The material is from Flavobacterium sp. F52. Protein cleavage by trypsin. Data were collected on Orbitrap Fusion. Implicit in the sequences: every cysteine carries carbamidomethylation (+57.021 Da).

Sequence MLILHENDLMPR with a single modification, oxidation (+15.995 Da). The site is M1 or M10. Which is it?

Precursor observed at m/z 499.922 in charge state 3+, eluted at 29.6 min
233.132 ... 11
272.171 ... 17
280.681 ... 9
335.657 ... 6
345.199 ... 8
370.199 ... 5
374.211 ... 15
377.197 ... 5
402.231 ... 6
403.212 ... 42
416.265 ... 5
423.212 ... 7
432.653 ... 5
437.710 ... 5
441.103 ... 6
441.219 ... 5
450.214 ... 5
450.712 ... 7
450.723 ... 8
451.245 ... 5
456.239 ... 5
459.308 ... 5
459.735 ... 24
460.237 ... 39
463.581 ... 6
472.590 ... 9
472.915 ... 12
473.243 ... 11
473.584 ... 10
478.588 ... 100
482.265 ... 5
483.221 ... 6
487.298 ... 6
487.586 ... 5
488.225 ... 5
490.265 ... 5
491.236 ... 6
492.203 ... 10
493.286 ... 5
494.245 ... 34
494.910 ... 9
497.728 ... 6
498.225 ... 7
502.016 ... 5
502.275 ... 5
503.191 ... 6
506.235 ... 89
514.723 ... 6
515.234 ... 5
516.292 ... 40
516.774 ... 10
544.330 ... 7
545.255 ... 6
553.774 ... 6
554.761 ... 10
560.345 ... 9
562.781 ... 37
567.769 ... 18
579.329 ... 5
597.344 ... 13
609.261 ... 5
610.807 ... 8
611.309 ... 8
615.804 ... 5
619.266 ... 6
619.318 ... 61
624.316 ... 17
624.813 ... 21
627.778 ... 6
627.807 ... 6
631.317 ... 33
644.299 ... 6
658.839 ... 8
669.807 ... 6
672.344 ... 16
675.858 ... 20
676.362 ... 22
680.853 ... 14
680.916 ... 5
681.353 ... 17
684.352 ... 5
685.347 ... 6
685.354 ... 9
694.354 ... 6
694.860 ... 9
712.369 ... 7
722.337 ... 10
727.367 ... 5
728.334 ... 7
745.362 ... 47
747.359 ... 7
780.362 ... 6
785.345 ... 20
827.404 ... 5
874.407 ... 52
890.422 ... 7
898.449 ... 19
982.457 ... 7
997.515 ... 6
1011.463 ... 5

M1 carries the modification: M[+15.9949]LILHENDLMPR. ion(s): y8^2 at 506.235, y10^2 at 619.318 and y7 at 874.407 | fits: M1 | does not fit: M10.

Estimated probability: 99%
Assignments:
mz,ion
233.13,a2
272.17,y2
374.21,b3
377.20,b6^2
403.21,y3
437.71,y7^2
478.59,precursor-CH4SO^3
483.22,b8-NH3^2
487.30,b4
494.25,precursor-NH3^3
497.73,y8-NH3^2
498.23,y8-NH3^2 isotope
506.24,y8^2
516.29,y4
553.77,y9-H2O^2
562.78,y9^2
610.81,y10-NH3^2
611.31,y10-NH3^2 isotope
619.32,y10^2
631.32,y5
675.86,y11^2
676.36,y11^2 isotope
727.37,y6-H2O
728.33,y6-NH3
745.36,y6
874.41,y7
982.46,b8
1011.46,y8